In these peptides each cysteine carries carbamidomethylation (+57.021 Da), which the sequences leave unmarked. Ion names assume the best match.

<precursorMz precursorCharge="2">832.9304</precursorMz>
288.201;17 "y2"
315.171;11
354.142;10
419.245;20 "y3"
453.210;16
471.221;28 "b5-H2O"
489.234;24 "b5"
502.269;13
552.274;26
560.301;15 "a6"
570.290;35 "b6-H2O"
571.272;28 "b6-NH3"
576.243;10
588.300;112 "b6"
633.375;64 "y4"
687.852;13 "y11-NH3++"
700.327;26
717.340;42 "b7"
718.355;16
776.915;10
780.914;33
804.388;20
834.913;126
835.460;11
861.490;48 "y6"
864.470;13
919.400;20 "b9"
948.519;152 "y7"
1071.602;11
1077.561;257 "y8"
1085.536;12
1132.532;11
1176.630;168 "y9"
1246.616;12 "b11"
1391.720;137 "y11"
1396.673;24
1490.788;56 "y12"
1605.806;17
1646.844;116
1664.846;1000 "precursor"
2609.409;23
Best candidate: SSVSQVESDLK[hydroxyisobutyryl]MLR
Match confidence: 0.90
Calculated mass: 1663.8451 Da; Precursor mass error: +0.7 ppm; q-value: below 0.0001; From protein: Cytoskeleton-associated protein 4 (Ckap4, Q8BMK4); Position in protein: 514-527; Organism: Mus musculus; Measured neutral mass: 1663.846 Da; Residues whose order the peaks leave open: S4-Q5, L13-R14

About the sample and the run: The sample comes from Mus musculus. Experimental condition: material: kidney. The proteins had been digested by trypsin. Data were collected on timsTOF Pro. Fragment m/z values are singly charged equivalents where a charge could be assigned, and as recorded otherwise.